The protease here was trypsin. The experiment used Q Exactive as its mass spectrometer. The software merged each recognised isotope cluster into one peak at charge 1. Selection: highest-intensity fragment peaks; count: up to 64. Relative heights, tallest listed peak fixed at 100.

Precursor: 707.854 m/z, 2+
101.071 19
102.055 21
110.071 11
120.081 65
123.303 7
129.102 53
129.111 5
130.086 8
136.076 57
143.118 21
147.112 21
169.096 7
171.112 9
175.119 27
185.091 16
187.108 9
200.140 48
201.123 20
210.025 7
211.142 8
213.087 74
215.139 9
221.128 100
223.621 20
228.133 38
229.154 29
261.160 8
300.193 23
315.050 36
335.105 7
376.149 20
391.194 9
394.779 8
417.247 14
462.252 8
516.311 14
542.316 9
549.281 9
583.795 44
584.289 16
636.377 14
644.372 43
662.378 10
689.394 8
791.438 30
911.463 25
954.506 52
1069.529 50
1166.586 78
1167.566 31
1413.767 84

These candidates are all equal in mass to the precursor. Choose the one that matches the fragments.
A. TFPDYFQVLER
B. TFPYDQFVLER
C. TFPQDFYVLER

A, that is, TFPDYFQVLER. Per candidate, the matched b and y ions number 9 for A, 7 for B and 6 for C.

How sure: 99%
Peak labels:
- 101.071: immonium Q
- 102.055: immonium E
- 120.081: immonium F
- 136.076: immonium Y
- 175.119: y1
- 185.091: int. PD-CO
- 200.140: int. QV-CO
- 213.087: int. PD
- 221.128: a2
- 228.133: int. QV
- 376.149: int. PDY
- 417.247: y3
- 516.311: y4
- 583.795: y9^2
- 644.372: y5
- 791.438: y6
- 954.506: y7
- 1069.529: y8
- 1166.586: y9